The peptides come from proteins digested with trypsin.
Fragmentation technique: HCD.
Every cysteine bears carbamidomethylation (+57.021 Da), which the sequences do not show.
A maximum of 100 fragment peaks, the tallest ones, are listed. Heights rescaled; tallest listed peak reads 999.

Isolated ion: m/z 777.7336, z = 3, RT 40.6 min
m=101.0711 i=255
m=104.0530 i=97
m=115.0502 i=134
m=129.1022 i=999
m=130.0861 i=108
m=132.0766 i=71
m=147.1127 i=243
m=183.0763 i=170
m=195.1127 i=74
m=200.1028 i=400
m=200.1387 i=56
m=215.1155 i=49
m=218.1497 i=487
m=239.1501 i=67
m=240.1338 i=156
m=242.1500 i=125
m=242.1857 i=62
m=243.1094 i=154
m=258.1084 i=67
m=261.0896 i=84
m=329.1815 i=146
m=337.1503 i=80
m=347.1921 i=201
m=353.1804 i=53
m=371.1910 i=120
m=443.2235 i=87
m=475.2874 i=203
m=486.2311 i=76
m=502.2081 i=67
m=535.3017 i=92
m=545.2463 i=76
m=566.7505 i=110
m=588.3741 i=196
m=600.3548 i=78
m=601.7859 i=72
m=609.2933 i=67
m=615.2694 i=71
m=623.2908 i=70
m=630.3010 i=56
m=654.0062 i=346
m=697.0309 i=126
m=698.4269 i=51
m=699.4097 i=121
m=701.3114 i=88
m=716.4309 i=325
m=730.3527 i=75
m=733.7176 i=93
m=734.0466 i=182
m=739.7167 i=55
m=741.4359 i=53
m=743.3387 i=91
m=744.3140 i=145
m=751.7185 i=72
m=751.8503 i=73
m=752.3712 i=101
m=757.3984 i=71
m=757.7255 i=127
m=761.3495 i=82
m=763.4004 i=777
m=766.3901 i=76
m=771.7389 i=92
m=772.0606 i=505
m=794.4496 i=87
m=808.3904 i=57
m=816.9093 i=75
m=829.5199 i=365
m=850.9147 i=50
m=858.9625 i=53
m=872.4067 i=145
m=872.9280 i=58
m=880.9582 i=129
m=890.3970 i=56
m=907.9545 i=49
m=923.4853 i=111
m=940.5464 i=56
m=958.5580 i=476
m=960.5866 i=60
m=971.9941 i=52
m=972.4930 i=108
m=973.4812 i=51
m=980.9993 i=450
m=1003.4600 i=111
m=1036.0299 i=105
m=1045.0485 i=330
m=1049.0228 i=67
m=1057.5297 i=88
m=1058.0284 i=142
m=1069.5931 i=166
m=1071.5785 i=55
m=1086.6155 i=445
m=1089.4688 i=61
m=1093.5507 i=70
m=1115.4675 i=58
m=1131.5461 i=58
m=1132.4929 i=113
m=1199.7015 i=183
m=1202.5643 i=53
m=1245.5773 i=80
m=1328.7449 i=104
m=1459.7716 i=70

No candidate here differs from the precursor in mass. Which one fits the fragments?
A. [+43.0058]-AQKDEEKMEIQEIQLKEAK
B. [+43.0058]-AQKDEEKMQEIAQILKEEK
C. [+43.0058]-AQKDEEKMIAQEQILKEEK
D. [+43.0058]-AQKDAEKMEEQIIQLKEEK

A, i.e. [+43.0058]-AQKDEEKMEIQEIQLKEAK. Count the b and y ions that match: 32 for A, 16 for B, 15 for C and 7 for D.

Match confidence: 99%
Fragment annotation:
ion	m/z
imm Q	101.0711
imm M	104.0530
b1	115.0502
y1-H2O	129.1022
y1-NH3	130.0861
y1	147.1127
y2-H2O	200.1387
a2	215.1155
y2	218.1497
int. IQ	242.1500
int. LK	242.1857
b2	243.1094
int. QE	258.1084
int. ME	261.0896
y3-H2O	329.1815
y3	347.1921
int. EIQ-H2O	353.1804
int. EIQ	371.1910
y4	475.2874
b4	486.2311
y9-NH3 2+	535.3017
b9 2+	566.7505
y5	588.3741
y10 2+	600.3548
b5	615.2694
b10 2+	623.2908
y17 3+	697.0309
y6-H2O	698.4269
y6-NH3	699.4097
y6	716.4309
y18 3+	739.7167
b12-NH3 2+	743.3387
b6	744.3140
b12 2+	751.8503
parent-H2O 3+	771.7389
parent-NH3 3+	772.0606
y13 2+	794.4496
b13 2+	808.3904
y7	829.5199
y14 2+	858.9625
b7	872.4067
y15 2+	923.4853
y8-H2O	940.5464
y8	958.5580
y16-H2O 2+	971.9941
y16-NH3 2+	972.4930
y16 2+	980.9993
b8	1003.4600
y17-H2O 2+	1036.0299
y17 2+	1045.0485
b17-NH3 2+	1049.0228
b17 2+	1057.5297
b17 2+ iso1	1058.0284
y9-NH3	1069.5931
y9	1086.6155
b9-NH3	1115.4675
b9	1132.4929
y10	1199.7015
b10	1245.5773
y11	1328.7449
y12	1459.7716